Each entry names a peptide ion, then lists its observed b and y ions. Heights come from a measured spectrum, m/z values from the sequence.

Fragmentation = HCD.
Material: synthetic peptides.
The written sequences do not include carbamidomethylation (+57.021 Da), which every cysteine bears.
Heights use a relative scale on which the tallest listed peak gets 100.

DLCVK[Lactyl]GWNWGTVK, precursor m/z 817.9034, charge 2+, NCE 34
- 147.113 | 30 y1
- 229.118 | 27 b2
- 246.181 | 5 y2
- 347.229 | 10 y3
- 404.250 | 37 y4
- 590.330 | 28 y5
- 704.373 | 35 y6
- 890.452 | 15 y7
- 947.473 | 100 y8
- 1147.589 | 69 y9
- 1246.658 | 36 y10

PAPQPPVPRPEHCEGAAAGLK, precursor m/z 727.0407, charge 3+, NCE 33
- 147.113 | 6 y1
- 169.097 | 8 b2
- 260.197 | 4 y2
- 266.150 | 2 b3
- 294.179 | 3 y7++
- 317.218 | 4 y3
- 388.255 | 5 y4
- 394.208 | 3 b4
- 459.293 | 2 y5
- 507.245 | 1 y10++
- 587.351 | 3 y7
- 746.870 | 7 y14++
- 796.404 | 3 y15++
- 844.930 | 24 y16++
- 876.424 | 3 y9
- 893.457 | 100 y17++
- 960.463 | 1 b19++
- 1006.013 | 7 y19++
- 1013.483 | 1 y10
- 1239.579 | 2 y12

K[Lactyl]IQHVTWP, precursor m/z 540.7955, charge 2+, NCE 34
- 116.071 | 100 y1
- 290.166 | 5 b4++
- 302.150 | 13 y2
- 314.207 | 35 b2
- 320.166 | 4 y5++
- 339.700 | 3 b5++
- 390.224 | 10 b6++
- 442.266 | 11 b3
- 579.325 | 39 b4
- 639.325 | 2 y5
- 678.393 | 35 b5
- 779.441 | 57 b6
- 880.468 | 84 y7
- 965.520 | 11 b7

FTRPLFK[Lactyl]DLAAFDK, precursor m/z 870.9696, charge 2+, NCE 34
- 147.113 | 44 y1
- 249.123 | 5 b2
- 262.140 | 62 y2
- 405.224 | 25 b3
- 409.208 | 51 y3
- 480.245 | 29 y4
- 481.777 | 9 b7++
- 539.290 | 19 b8++
- 551.282 | 10 y5
- 595.832 | 15 b9++
- 615.361 | 7 b5
- 631.351 | 10 b10++
- 664.366 | 17 y6
- 666.869 | 3 b11++
- 762.430 | 12 b6
- 779.393 | 6 y7
- 962.546 | 11 b7
- 1077.573 | 100 b8
- 1126.578 | 5 y9
- 1190.657 | 17 b9
- 1261.694 | 32 b10
- 1332.731 | 44 b11
- 1336.715 | 9 y11
- 1479.799 | 16 b12
- 1594.826 | 22 b13

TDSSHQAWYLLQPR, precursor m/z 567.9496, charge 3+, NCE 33
- 175.119 | 15 y1
- 217.082 | 18 b2
- 272.172 | 35 y2
- 304.114 | 2 b3
- 313.703 | 1 y5++
- 328.635 | 2 b6++
- 400.230 | 30 y3
- 457.194 | 7 b8++
- 513.314 | 100 y4
- 528.205 | 7 b5
- 538.725 | 3 b9++
- 626.398 | 83 y5
- 656.263 | 14 b6
- 656.352 | 4 y10++
- 727.301 | 42 b7
- 743.383 | 3 y12++
- 789.462 | 65 y6
- 913.380 | 27 b8
- 975.541 | 16 y7
- 1046.578 | 14 y8
- 1076.443 | 19 b9
- 1174.637 | 12 y9
- 1189.527 | 5 b10

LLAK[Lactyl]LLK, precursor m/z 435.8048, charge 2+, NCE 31
- 147.113 | 18 y1
- 227.175 | 32 b2
- 260.197 | 7 y2
- 298.213 | 3 b3
- 373.281 | 8 y3
- 379.263 | 1 y6++
- 498.329 | 5 b4
- 573.397 | 6 y4
- 611.413 | 1 b5
- 644.434 | 100 y5
- 757.518 | 40 y6